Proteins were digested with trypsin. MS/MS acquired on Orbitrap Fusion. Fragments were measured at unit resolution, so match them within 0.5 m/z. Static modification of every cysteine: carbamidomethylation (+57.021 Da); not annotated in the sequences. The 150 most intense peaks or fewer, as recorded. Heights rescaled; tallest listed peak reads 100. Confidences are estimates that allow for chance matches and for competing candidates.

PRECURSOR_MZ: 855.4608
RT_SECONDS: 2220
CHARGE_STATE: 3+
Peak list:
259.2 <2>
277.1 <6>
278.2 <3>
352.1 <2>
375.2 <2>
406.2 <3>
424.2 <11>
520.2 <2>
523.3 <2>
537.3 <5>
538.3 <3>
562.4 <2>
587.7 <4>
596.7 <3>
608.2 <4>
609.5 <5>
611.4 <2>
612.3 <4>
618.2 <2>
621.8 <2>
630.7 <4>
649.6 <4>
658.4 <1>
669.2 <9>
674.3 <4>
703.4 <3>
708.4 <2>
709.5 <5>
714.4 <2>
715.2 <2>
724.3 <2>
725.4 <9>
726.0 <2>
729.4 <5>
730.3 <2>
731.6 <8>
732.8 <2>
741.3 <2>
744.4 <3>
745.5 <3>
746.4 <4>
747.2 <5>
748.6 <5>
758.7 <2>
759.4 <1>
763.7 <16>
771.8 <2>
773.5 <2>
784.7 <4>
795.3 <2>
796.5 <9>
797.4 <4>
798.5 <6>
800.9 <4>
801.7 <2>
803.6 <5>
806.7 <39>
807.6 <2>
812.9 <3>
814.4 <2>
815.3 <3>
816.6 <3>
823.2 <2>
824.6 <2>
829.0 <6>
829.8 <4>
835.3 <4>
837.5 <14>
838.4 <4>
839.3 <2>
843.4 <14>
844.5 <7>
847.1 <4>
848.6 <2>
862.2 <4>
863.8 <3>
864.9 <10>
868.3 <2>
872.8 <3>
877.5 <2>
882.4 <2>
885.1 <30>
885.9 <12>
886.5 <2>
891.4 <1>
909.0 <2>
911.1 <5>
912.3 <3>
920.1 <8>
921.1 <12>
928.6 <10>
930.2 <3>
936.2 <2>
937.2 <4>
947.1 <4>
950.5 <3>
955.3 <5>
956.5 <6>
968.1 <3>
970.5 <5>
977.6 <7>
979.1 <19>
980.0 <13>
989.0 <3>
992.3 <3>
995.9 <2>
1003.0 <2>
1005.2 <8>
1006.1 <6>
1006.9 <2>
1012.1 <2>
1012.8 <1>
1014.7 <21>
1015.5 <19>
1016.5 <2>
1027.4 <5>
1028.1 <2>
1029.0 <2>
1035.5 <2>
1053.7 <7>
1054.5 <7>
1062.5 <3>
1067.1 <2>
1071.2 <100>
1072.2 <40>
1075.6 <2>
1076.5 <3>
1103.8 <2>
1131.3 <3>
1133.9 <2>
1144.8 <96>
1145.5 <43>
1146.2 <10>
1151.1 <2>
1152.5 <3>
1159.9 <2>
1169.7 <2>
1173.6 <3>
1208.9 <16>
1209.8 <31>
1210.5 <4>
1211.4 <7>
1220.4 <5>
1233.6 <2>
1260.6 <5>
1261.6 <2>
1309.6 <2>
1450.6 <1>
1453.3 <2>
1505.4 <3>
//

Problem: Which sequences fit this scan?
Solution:
#1 GKNIVVLLPDTGERYLSTALFEE (confident)

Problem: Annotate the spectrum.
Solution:
ion	m/z
y2	277.1
y3-H2O	406.2
y3	424.2
y4	537.3
y5	608.2
b6	611.4
b13++	669.2
y6	709.5
b21+++	763.7
y7	796.5
y7 isotope	797.4
b22+++	806.7
b8	837.5
b8 isotope	838.4
y15++	864.9
b16++	885.1
y16++	921.1
b17++	928.6
b18++	979.1
b19++	1014.7
b20++	1071.2
b21++	1144.8
b22++	1208.9